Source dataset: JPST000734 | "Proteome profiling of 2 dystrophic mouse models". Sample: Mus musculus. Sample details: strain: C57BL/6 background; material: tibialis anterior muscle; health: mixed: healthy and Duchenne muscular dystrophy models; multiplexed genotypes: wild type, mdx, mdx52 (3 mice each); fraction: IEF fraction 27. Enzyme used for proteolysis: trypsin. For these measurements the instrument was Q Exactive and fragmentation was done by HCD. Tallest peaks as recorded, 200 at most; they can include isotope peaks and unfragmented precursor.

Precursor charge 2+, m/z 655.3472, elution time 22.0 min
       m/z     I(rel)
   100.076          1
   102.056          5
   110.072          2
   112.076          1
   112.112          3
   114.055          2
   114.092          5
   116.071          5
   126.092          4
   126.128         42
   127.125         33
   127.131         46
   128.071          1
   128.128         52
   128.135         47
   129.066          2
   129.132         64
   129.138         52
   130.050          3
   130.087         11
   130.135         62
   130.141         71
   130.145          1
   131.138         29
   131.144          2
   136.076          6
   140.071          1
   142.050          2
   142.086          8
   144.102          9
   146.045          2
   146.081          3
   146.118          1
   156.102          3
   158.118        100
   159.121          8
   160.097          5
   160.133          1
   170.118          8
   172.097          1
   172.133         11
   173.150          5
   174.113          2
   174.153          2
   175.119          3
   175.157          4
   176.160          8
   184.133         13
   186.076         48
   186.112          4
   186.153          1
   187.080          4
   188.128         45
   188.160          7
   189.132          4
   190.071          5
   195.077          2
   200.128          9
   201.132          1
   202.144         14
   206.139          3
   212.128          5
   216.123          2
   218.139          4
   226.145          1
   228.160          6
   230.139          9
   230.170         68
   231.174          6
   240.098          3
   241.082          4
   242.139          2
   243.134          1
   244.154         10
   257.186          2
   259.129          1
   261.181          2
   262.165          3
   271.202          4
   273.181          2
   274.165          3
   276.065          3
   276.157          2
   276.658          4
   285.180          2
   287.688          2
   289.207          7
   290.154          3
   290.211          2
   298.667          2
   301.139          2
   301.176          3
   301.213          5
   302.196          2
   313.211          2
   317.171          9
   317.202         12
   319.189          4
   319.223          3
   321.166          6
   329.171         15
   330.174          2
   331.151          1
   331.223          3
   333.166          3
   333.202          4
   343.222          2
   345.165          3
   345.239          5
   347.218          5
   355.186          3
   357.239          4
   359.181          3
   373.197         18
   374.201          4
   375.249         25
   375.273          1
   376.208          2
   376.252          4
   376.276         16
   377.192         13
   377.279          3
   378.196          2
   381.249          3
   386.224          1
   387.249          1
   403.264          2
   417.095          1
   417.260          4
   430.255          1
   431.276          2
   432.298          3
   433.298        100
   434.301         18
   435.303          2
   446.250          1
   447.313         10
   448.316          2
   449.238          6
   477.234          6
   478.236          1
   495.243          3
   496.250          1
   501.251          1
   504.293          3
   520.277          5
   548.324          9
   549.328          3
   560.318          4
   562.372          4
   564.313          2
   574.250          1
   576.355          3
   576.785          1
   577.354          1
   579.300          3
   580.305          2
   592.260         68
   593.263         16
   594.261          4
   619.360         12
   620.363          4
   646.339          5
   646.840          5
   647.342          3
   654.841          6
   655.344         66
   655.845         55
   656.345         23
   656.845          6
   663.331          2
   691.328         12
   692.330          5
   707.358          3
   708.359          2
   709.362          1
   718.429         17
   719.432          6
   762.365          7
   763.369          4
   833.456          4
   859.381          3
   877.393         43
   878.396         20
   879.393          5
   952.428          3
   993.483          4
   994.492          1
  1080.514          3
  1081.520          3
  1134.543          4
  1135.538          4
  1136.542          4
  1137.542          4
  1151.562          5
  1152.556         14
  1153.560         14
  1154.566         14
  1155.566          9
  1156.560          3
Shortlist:
- [TMT6plex]-SC[Carbamidomethyl]DVADGK[TMT6plex] (99%)
PTMs: a TMT 6/10/11-plex tag on the N-terminus, carbamidomethylation on C2 and a TMT 6/10/11-plex tag on K8 | Monoisotopic mass: 1308.6749 Da | Cleavages seen: 7 of 7 | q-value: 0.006 | Protein match: Glycogen debranching enzyme (Agl, F8VPN4) | Protein's organism: Mus musculus | Termini: one end was not made by the enzyme | Order not shown by the fragments: none
Marked peaks: y1 (376.276), y2 (433.298), y3 (548.324), y4 (619.360), y5 (718.429), y6 (833.456), y7 (993.483), b1 (317.202), b2 (477.234), b3 (592.260), b4 (691.328), b5 (762.365), b6 (877.393), y4-H2O++ (301.176), b3-H2O (574.250), b6-H2O (859.381), a1 (289.207), a2 (449.238), a4 (663.331), precursor-H2O++ (646.339), precursor++ (655.344), whole tag (230.170), reporter ion (126.128), reporter ion (127.125), reporter ion (127.131), reporter ion (128.128), reporter ion (128.135), reporter ion (129.132), reporter ion (129.138), reporter ion (130.135), reporter ion (130.141), reporter ion (130.145), reporter ion (131.138), reporter ion (131.144), whole tag isotope (231.174), a1 isotope (290.211), y1 isotope (377.279), y2 isotope (434.301), y2 2nd isotope (435.303), b2 isotope (478.236), y3 isotope (549.328), b3 isotope (593.263), y4 isotope (620.363), precursor-H2O++ isotope (646.840), precursor-H2O++ 2nd isotope (647.342), precursor++ isotope (655.845), precursor++ 2nd isotope (656.345), precursor++ 3rd isotope (656.845), b4 isotope (692.330), y5 isotope (719.432), b5 isotope (763.369), b6 isotope (878.396), b6 2nd isotope (879.393), y7 isotope (994.492)